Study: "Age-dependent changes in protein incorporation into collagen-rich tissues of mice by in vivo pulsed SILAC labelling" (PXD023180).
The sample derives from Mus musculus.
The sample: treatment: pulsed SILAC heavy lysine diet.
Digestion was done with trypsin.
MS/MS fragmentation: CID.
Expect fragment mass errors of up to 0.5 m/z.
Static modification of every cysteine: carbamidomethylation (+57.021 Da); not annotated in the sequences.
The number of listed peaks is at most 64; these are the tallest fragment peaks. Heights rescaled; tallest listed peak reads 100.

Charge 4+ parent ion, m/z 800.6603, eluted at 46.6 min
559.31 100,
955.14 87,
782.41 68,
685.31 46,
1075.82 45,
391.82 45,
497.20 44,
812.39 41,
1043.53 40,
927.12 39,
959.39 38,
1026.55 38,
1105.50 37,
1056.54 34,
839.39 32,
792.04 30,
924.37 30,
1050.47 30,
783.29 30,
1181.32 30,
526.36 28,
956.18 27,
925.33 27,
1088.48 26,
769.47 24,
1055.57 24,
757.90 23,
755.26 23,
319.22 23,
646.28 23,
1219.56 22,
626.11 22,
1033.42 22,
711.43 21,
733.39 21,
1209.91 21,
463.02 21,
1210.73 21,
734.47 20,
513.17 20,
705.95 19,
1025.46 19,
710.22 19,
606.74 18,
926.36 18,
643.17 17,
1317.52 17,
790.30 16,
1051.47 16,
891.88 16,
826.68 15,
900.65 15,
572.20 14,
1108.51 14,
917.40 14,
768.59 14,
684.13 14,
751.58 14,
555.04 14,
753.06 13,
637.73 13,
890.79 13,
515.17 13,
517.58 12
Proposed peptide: GTKGP(+15.99)KGENGIVGPTGSVGAAGPSGPNGPP(+15.99)GPVGSR
How sure: 0.30
Other candidates: none of these - 0.70
Neutral mass: 3198.612 Da
Peaks accounted for: y3 = 319.22; y5 = 515.17; y6 = 572.20; y7 = 685.31; y8 = 782.41; y8++ = 391.82; y9 = 839.39; y11 = 1050.47; b11 = 1055.57; b20++ = 890.79; b22++ = 955.14; b25++ = 1075.82; b27++ = 1181.32; b28++ = 1209.91; y11-NH3 = 1033.42; b10-H2O = 924.37; b21-H2O++ = 917.40; y8 13C = 783.29; y11 13C = 1051.47